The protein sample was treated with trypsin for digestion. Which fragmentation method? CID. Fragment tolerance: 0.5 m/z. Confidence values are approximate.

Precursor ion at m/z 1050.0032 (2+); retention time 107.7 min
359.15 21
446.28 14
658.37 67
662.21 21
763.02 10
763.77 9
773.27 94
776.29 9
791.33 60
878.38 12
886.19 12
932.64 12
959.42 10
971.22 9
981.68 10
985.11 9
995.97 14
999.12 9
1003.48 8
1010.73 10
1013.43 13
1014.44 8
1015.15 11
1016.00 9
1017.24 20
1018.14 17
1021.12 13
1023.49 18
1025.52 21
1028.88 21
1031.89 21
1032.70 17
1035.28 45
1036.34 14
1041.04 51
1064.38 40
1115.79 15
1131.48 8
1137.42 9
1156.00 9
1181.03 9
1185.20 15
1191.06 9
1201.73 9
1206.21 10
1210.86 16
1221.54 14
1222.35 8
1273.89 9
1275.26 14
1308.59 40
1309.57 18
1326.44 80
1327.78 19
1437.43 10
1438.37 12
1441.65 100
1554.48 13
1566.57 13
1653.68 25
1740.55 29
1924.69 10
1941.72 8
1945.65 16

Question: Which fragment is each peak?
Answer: 658.37 [y6+] | 1035.28 [y9+ +FDD] | 1221.54 [y11+ +GE] | 1308.59 [y12+ +S] | 1566.57 [y14+ +EE] | 662.21 [b4+] | 791.33 [b5+ +E] | 878.38 [b6+ +S] | 1064.38 [b8+ +GE] | 1326.44 [b10+ +FD] | 1441.65 [b11+ +D] | 1554.48 [b12+ +L] | 1924.69 [b16+] | 359.15 [b1+ or y3+] | 446.28 [y4+ or b2+] | 773.27 [b5-H2O+ or y7+] | 1653.68 [y15+ or b13+] | 1740.55 [b14+ or y16+] | 1041.04 [prec-H2O++] | 1036.34 [y9+ M+1] | 1222.35 [y11+ M+1] | 1309.57 [y12+ M+1]

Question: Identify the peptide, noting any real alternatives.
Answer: [TMT6plex]-ESSEESGEFDDLVSALR
Probability correct: 99%

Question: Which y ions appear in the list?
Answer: y6, y9, y11, y12 and y14.